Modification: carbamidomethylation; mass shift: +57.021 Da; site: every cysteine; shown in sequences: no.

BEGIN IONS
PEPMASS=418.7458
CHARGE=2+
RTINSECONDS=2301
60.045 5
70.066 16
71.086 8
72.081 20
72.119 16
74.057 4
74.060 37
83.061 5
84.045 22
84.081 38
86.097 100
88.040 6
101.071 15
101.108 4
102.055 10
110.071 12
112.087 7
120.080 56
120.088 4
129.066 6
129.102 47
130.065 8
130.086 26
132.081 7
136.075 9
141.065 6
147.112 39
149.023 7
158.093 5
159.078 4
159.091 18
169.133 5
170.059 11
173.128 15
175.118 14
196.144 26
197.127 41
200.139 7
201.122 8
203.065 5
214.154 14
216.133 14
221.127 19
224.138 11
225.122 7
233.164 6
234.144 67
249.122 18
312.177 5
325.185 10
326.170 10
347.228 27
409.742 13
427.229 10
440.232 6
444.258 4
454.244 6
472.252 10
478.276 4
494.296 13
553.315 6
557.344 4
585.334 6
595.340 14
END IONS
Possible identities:
  QLTFLSK (confidence 0.99)
Modifications: none; Precursor error: -3.9 ppm; Matched intensity: 66%; Backbone bonds with an ion: 5 of 6; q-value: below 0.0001; Protein match: Lysine--tRNA ligase (lysU, A0A0K2GCL3); Protein positions: 131-137; Organism: Nitrospira moscoviensis; Measured neutral mass: 835.477 Da; Stretches of unproven order: Q1-L2
Annotation:
- 86.097: imm. L/I
- 234.144: y2+
- 120.080: imm. F
- 129.102: y1-H2O+
- 147.112: y1+
- 84.081: imm. K-NH3
- 74.060: imm. T
- 347.228: y3+
- 130.086: y1-NH3+
- 84.045: imm. Q-NH3
- 221.127: internal TF-CO
- 249.122: internal TF
- 101.071: a1+
- 173.128: internal LS-CO
- 214.154: a2+
- 216.133: y2-H2O+
- 595.340: y5+
- 494.296: y4+
- 409.742: p-H2O++
- 224.138: b2-H2O+
- 472.252: b4-H2O+
- 325.185: b3-H2O+
- 326.170: b3-NH3+
- 201.122: internal LS
- 225.122: b2-NH3+
- 585.334: b5-H2O+
- 60.045: imm. S
- 101.108: imm. K

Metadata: Organism of origin: Nitrospira moscoviensis. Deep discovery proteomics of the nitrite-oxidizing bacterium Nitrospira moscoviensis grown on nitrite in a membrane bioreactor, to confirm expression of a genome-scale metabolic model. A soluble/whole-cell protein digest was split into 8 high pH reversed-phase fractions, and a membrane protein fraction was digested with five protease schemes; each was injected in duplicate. The peptides come from proteins digested with trypsin. The instrument was Q Exactive.